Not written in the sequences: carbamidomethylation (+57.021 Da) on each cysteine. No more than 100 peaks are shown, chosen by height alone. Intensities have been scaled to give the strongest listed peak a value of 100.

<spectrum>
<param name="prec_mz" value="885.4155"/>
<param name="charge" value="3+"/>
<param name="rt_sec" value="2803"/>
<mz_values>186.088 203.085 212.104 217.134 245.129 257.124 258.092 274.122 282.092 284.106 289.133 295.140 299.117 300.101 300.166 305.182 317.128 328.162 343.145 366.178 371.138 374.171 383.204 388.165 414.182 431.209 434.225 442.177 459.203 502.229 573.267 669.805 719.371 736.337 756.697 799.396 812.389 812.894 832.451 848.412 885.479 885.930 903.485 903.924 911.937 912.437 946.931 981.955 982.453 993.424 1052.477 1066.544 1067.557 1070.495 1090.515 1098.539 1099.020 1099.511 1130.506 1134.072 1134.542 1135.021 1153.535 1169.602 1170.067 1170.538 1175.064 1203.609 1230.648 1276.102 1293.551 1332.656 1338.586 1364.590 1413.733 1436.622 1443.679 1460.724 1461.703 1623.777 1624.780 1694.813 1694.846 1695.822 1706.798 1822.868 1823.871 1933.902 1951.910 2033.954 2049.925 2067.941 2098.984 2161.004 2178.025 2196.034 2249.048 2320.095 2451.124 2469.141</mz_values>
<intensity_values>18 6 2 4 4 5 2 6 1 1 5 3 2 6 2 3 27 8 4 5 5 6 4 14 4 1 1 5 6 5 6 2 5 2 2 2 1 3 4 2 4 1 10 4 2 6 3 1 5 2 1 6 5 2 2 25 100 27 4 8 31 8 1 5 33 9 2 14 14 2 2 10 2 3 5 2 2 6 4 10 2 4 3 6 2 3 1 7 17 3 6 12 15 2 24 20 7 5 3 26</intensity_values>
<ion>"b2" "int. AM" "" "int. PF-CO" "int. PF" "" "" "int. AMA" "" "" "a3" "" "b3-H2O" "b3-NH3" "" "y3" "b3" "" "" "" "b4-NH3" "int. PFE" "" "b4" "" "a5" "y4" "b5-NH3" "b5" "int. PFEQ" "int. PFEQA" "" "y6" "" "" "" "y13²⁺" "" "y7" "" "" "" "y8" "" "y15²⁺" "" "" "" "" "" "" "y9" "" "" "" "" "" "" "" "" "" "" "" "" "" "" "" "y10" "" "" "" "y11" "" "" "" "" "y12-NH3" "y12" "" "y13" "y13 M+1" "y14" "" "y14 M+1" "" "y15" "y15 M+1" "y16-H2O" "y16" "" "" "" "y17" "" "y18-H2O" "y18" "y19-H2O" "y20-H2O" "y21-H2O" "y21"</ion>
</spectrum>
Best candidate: NAMAAPFEQAYQEHYALREEASK
Confidence: 99%
Alternative assignments: none in contention
Chemical formula: C116H172N32O38S
Calculated mass: 2653.2231 Da
Mass error: +0.6 ppm
Explained intensity: 45%
Bond coverage: 18 of 22
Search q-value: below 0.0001

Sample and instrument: Sample source (organism): Sordaria macrospora. Experimental condition: strain: R19027 (wild type); genotype: wild type; genome: PRJNA391581; material: mycelium; time: 7 days; medium: BMM liquid medium; method: trypsin digestion, pH 8. Digestion enzyme: trypsin.